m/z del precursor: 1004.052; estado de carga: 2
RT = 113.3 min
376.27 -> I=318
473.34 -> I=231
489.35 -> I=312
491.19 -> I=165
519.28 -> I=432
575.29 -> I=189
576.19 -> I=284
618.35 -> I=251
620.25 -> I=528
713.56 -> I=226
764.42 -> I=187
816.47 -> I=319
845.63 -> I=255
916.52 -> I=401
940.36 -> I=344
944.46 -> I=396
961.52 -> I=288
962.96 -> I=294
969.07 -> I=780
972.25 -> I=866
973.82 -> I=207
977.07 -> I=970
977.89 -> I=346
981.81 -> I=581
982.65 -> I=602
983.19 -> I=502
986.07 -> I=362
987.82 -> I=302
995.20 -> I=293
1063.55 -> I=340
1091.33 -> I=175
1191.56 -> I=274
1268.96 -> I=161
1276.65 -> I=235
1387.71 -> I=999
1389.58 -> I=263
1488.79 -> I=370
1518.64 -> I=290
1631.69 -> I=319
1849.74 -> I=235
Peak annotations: 376.27 y1 | 489.35 y2 | 491.19 a2 | 519.28 b2 | 618.35 y3 | 620.25 b3 | 816.47 b5 | 845.63 y5 | 916.52 y6 | 944.46 b6 | 995.20 p-H2O^2 | 1063.55 y7 | 1091.33 b7 | 1191.56 y8 | 1276.65 b9 | 1387.71 y10 | 1389.58 b10 | 1488.79 y11 | 1518.64 b11 | 1631.69 b12
Top hit: (tmt)-C(cam)ETPVQFANIELK(tmt)
Posterior probability: 0.99
PTMs: a TMT 6/10/11-plex tag on the N-terminus, carbamidomethylation on C1 and a TMT 6/10/11-plex tag on K13
Formula: C84[13C]8H149N19[15N]2O26S
Calculated mass: 2006.0912 Da
Bond coverage: 10 of 12
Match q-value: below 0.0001
Source protein: SLIT and NTRK-like protein 4 (Slitrk4, Q810B8)
Location: 560-572
Observed mass: 2006.089 Da
Residues the ladder does not order: C1-E2, P4-V5

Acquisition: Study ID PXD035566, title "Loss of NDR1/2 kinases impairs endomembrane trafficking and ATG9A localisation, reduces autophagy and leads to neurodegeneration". The specimen is from Mus musculus. Sample details: strain: C57BL/6J background; material: hippocampus; time: postnatal day 20; extract: total proteome (phospho-enrichment flow-through), high-pH reversed-phase fraction; tmt mix: 5 control and 5 Ndr1/2 double knockout hippocampi; fraction: high-pH fraction 4. The protein sample was treated with trypsin for digestion. Acquisition: CID on Orbitrap Eclipse. The fragment scans are low resolution (about ±0.5 m/z).